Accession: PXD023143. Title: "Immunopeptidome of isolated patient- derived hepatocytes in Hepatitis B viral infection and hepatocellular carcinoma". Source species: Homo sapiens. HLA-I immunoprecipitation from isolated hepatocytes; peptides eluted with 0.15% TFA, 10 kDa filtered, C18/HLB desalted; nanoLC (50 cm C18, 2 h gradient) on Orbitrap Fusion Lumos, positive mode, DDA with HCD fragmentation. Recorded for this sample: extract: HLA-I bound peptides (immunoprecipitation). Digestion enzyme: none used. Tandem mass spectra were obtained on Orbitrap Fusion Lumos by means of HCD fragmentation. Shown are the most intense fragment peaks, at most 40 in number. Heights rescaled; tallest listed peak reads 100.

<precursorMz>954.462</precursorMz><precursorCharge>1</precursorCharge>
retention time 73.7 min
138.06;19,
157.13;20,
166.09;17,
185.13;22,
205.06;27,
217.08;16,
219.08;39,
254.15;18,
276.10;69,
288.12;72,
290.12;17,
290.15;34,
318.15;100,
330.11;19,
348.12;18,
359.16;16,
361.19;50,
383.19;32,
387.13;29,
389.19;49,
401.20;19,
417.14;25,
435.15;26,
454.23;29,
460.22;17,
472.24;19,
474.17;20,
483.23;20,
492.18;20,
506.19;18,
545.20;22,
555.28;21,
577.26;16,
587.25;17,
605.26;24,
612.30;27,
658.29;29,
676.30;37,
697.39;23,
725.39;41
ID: ALSEAM[Oxidation]GLF
Chance of being right: 99%
PTMs: oxidation on M6
Calculated monoisotopic mass: 953.4528 Da
Cleavages seen: 5 of 8
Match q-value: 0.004
Precursor neutral mass: 953.455 Da
Residues the ladder does not order: A1-L2, S3-E4, M6-G7
Peak identities: 157.13 (a2), 166.09 (y1), 185.13 (b2), 276.10 (internal AM[Oxidation]G), 288.12 (internal SEA), 318.15 (internal M[Oxidation]GL), 330.11 (internal EAM[Oxidation]-H2O), 348.12 (internal EAM[Oxidation]), 383.19 (b4-H2O), 389.19 (internal AM[Oxidation]GL), 401.20 (b4), 435.15 (internal SEAM[Oxidation]), 454.23 (b5-H2O), 472.24 (b5), 483.23 (y4), 555.28 (b6-CH4SO), 612.30 (b7-CH4SO), 658.29 (b7-H2O), 676.30 (b7), 725.39 (b8-CH4SO)